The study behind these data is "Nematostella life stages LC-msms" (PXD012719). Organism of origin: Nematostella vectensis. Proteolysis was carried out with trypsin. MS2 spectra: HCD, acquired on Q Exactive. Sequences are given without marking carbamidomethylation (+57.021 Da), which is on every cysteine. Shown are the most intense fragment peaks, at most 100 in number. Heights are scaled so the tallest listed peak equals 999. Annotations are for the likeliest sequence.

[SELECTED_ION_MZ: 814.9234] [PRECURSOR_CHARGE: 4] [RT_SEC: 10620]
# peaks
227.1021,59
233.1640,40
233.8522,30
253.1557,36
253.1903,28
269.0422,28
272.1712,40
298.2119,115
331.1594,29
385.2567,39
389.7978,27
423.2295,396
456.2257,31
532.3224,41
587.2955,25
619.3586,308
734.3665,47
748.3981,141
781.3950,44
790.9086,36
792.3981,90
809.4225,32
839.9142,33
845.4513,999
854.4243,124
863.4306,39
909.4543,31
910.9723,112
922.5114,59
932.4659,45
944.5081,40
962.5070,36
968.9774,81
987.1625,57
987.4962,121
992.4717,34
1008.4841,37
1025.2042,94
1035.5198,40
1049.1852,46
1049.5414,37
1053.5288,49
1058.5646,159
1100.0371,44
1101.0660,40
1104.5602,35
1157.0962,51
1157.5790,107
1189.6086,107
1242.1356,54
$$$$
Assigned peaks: y2 +PR (272.1712) | y3 +L (385.2567) | y5 +SF (619.3586) | y6 +E (748.3981) | y7 +P (845.4513) | y7^2 (423.2295) | y8 +V (944.5081) | y9 +N (1058.5646) | y10 +M (1189.6086) | y14^2 (854.4243) | y15^2 +L (910.9723) | y18^2 +GLD (1053.5288) | y25^3 (987.1625) | b3 +LAI (298.2119) | b5 +FS (532.3224) | b8 +DKF (922.5114) | b20^2 (1157.0962) | y13-NH3^2 (781.3950) | internal PE (227.1021) | internal SDK (331.1594) | y25^3 isotope (987.4962)
Proposed peptide: LAIFSDKFQTGLDLEFNKMNVPESFLPR (prob. 0.99)
Modified residues: none
Mass error: +0.2 ppm
Cleavages seen: 14 of 27
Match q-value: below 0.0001
Source protein: Vitellogenin (NEMVEDRAFT_v1g205229, A7S177)
Protein positions: 717-744
Measured neutral mass: 3255.664 Da